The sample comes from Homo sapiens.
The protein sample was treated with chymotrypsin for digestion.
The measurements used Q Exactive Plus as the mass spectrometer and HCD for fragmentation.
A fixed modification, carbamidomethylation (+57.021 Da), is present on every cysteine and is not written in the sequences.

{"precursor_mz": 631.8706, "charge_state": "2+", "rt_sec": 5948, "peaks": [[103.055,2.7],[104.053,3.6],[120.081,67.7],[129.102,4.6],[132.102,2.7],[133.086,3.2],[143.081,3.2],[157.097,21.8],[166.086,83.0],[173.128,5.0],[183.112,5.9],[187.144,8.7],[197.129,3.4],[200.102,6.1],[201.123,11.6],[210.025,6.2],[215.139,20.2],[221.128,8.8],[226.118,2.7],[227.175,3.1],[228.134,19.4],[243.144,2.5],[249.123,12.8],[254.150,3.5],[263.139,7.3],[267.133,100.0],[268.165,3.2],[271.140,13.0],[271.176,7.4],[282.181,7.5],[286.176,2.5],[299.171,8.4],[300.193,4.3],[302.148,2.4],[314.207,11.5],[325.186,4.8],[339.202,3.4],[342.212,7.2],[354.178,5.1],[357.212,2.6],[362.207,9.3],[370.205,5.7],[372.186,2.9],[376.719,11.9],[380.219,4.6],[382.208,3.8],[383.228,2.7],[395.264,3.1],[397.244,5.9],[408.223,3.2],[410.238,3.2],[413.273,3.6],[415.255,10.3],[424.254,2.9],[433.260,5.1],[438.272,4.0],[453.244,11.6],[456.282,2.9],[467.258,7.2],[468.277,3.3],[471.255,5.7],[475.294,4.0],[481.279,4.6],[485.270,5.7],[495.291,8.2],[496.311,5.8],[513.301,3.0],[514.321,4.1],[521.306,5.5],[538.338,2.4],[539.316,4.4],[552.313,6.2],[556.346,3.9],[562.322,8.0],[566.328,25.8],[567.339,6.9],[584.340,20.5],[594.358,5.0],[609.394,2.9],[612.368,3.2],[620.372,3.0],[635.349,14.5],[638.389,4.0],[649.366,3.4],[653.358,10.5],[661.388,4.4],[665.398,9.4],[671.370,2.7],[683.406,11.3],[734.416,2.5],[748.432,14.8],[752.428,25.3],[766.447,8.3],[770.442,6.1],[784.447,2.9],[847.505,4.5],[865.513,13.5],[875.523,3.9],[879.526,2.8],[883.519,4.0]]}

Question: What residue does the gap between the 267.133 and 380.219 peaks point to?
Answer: Gap: 113.086 | Match: leucine or isoleucine (L/I) | Residue mass: 113.084

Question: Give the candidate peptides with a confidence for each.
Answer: VGAAATLVSLLTF, probability 0.99

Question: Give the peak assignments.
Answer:
267.133 → y2
166.086 → y1
120.081 → F immonium
566.328 → b7-18
752.428 → b9-18
157.097 → b2
584.340 → b7
215.139 → internal TL
228.134 → b3
865.513 → b10-18
271.140 → internal GAAA
249.123 → y2-18
201.123 → internal SL
453.244 → b6-18
314.207 → internal TLV
683.406 → b8
415.255 → internal SLLT
665.398 → b8-18
362.207 → y3-18
187.144 → internal TL-28
299.171 → b4
562.322 → y5-18
282.181 → internal LVS-18
271.176 → a4
342.212 → a5
770.442 → b9
200.102 → internal GAA
183.112 → internal SL-18
370.205 → b5
471.255 → b6
173.128 → internal SL-28
129.102 → a2
380.219 → y3
661.388 → y6-18
300.193 → internal LVS
883.519 → b10
475.294 → y4-18
875.523 → y8-18
556.346 → a7
413.273 → internal LVSL
197.129 → internal TL-18
268.165 → internal ATL-18
143.081 → internal AA
227.175 → internal LL
357.212 → internal AATL
286.176 → internal ATL